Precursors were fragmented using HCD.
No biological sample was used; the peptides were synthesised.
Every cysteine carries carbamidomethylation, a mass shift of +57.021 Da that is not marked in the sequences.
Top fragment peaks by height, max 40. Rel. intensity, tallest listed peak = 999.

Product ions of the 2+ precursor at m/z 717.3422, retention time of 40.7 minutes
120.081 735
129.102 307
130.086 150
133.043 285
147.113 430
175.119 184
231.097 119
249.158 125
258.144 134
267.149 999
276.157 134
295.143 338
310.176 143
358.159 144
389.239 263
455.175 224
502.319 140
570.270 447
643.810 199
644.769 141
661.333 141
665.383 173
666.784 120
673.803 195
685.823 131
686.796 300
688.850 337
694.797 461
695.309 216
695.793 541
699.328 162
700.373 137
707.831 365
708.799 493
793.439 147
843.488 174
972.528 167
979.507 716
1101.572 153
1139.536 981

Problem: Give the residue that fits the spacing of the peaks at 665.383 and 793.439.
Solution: The gap amounts to 128.056; the matching residue is glutamine (Q) at residue mass 128.059.

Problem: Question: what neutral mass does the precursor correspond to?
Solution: The m/z less the proton mass (1.00728), all multiplied by 2, is 1432.670 Da.

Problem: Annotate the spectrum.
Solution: 267.149 = a2, 1139.536 = y9, 120.081 = Imm-F, 979.507 = y8, 570.270 = y9 2+, 147.113 = y1, 295.143 = b2, 129.102 = y1-H2O, 133.043 = Imm-C(cam), 389.239 = y3, 455.175 = b3, 643.810 = y10 2+, 665.383 = y5, 130.086 = y1-NH3, 793.439 = y6, 502.319 = y4, 258.144 = y2-H2O, 276.157 = y2

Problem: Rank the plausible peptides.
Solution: FFCGEQYILEK, probability 99%

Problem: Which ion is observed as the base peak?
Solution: m/z 267.149 is a2: the first 2 residues (FF), charge 1+, minus CO.

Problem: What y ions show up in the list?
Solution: y1, y2, y3, y4, y5, y6, y8, y9 and y10.

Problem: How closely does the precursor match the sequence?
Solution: The computed m/z is 717.3421; the error is therefore +0.1 ppm.